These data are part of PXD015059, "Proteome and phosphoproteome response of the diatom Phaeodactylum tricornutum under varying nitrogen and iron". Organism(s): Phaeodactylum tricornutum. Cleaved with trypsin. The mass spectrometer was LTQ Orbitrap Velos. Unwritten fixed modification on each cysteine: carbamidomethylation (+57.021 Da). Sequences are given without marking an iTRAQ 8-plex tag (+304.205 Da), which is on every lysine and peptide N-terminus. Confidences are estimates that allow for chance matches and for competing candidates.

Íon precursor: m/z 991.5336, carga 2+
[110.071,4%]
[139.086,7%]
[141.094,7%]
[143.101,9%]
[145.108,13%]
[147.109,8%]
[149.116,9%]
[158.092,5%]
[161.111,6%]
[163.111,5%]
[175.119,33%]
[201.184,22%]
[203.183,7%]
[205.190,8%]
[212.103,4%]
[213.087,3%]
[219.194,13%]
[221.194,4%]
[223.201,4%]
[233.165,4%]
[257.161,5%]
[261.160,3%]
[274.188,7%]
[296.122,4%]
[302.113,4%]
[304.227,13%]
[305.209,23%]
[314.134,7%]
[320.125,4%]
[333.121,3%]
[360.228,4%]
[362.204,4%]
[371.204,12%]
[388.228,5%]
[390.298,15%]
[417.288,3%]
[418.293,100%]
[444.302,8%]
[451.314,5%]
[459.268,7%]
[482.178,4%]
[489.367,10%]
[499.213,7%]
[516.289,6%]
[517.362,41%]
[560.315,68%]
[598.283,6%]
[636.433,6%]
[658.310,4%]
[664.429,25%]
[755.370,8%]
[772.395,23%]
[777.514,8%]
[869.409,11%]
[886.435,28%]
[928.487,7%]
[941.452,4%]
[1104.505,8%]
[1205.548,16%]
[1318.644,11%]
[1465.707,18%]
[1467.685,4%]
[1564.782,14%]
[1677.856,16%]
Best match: LVFITW(diox)NPDTANVR
Posterior probability: 0.90
Other candidates: none in contention
Formula: C83[13C]7H140N23[15N]O26
Calculated mass: 1981.0576 Da
Precursor error: -2.5 ppm
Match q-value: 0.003
Precursor neutral mass: 1981.053 Da
Order taken from the database: P8-D9
Peaks accounted for: 158.092 = y1-NH3 | 175.119 = y1 | 212.103 = int(NP) | 213.087 = int(PD) | 233.165 = int(FI-CO) | 257.161 = y2-NH3 | 261.160 = int(FI) | 274.188 = y2 | 296.122 = int(PDT-H2O) | 302.113 = int(TW(diox)-H2O) | 314.134 = int(PDT) | 320.125 = int(TW(diox)) | 333.121 = int(W(diox)N) | 360.228 = int(VFI) | 362.204 = int(FIT) | 371.204 = y3-NH3 | 388.228 = y3 | 390.298 = a1 | 418.293 = b1 | 459.268 = y4 | 489.367 = a2 | 499.213 = int(PDTAN) | 517.362 = b2 | 560.315 = y5 | 598.283 = int(PDTANV) | 636.433 = a3 | 658.310 = y6-NH3 | 664.429 = b3 | 755.370 = y7-NH3 | 772.395 = y7 | 777.514 = b4 | 869.409 = y8-NH3 | 886.435 = y8 | 1104.505 = y9 | 1205.548 = y10 | 1318.644 = y11 | 1465.707 = y12 | 1564.782 = y13